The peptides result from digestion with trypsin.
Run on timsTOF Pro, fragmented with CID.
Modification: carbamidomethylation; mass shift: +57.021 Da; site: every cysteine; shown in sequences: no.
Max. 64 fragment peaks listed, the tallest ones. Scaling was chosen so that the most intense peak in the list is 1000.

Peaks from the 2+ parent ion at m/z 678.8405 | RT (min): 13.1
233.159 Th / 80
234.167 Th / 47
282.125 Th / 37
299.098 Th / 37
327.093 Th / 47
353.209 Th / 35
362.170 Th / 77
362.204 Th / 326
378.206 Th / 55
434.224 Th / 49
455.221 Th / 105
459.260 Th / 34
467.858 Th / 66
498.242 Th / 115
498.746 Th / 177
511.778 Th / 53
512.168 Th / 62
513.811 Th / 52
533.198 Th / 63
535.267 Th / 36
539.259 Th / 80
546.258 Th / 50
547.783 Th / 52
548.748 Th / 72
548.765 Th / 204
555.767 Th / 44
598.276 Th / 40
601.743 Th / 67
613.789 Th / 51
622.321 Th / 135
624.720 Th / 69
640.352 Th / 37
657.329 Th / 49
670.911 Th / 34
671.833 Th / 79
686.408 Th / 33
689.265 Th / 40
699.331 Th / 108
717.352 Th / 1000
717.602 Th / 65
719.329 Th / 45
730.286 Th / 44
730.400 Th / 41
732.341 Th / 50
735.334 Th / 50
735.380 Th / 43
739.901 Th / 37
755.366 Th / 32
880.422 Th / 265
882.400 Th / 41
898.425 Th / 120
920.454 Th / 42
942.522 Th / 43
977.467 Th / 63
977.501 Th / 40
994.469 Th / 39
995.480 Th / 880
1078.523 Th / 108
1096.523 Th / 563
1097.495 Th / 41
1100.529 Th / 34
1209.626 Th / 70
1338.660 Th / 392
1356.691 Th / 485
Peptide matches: {"FITPYW[Oxidation]VGTEK": 0.75}
Neutral mass: 1355.666 Da
Interpreted peaks: TPY internal (362.170); b3 (362.204); y4 (434.224); b4 (459.260); y8++ (498.242); y9++ (548.765); b5 (622.321); y6-H2O (717.352); y6 (735.380); y7-H2O (880.422); y7 (898.425); y8-H2O (977.467); y8 (995.480); y9-H2O (1078.523); y9 (1096.523); y10 (1209.626)